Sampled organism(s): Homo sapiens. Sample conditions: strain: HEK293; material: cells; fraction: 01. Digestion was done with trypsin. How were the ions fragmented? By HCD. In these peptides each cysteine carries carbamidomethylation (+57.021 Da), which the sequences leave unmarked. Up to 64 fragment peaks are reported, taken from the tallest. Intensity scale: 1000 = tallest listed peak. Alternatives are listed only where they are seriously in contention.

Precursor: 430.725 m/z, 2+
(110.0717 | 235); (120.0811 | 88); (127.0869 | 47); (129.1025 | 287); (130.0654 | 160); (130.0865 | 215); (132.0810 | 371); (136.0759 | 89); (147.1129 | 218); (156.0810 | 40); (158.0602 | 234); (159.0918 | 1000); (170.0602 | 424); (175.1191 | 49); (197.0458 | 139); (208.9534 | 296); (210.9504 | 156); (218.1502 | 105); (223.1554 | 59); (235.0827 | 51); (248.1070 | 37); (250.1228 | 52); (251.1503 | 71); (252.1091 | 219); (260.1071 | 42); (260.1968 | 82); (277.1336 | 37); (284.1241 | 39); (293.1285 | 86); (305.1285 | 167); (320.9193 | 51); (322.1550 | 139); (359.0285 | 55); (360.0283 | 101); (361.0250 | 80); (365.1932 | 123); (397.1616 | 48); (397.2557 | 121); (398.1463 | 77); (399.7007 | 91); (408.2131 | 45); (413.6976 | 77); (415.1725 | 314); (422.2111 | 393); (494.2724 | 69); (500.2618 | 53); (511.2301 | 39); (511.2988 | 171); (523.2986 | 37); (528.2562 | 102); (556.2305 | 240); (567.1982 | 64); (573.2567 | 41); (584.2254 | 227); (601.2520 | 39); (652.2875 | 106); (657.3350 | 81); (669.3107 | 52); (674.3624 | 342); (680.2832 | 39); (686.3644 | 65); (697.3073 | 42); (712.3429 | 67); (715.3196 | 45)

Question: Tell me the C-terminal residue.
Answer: Lysine, i.e. K.

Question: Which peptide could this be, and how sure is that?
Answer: WYNHIK (prob. 99%)

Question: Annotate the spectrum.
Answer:
immonium H: 110.07
y1-H2O: 129.10
y1-NH3: 130.09
immonium Y: 136.08
y1: 147.11
immonium W: 159.09
y2: 260.20
a2: 322.16
NHI internal: 365.19
y3: 397.26
YNH internal: 415.17
precursor-NH3^2+: 422.21
y4-NH3: 494.27
y4: 511.30
YNHI internal: 528.26
a4: 573.26
b4-NH3: 584.23
b4: 601.25
y5-NH3: 657.34
y5: 674.36
b5-NH3: 697.31

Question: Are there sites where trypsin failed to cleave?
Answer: None.